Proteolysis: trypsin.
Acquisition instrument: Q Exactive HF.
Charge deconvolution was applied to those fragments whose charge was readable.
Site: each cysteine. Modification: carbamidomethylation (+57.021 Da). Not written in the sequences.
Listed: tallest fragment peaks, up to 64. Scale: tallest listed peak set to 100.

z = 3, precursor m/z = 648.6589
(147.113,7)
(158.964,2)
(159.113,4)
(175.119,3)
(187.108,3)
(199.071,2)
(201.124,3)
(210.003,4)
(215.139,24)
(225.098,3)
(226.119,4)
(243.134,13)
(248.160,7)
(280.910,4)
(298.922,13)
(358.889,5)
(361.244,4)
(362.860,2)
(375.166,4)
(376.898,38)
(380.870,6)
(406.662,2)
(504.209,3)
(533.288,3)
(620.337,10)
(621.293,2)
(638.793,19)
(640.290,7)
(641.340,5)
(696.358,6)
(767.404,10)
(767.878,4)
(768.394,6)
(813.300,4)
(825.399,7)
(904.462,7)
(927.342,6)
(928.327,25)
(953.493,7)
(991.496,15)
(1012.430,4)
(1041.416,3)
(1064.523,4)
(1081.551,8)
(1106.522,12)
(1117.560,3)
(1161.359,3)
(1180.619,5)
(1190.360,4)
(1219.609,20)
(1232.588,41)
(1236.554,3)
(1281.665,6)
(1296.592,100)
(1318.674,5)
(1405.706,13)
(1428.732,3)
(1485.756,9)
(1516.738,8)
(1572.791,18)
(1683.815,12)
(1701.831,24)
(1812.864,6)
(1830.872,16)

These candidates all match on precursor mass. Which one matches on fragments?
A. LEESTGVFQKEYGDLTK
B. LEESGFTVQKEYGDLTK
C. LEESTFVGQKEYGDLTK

Answer B: LEESGFTVQKEYGDLTK. Tally of matched b and y ions: 13 for A, 17 for B and 13 for C.

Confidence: 99%
Annotation: y1 (147.113), y2 (248.160), y3 (361.244), y5 (533.288), y6 (696.358), y7 (825.399), y8 (953.493), y9 (1081.551), y10 (1180.619), y11 (1281.665), y11^2 (641.340), y12 (1428.732), y13 (1485.756), y14 (1572.791), y15 (1701.831), y16 (1830.872), b2 (243.134), y9-17 (1064.523), y15-18 (1683.815), y16-18 (1812.864), a2 (215.139)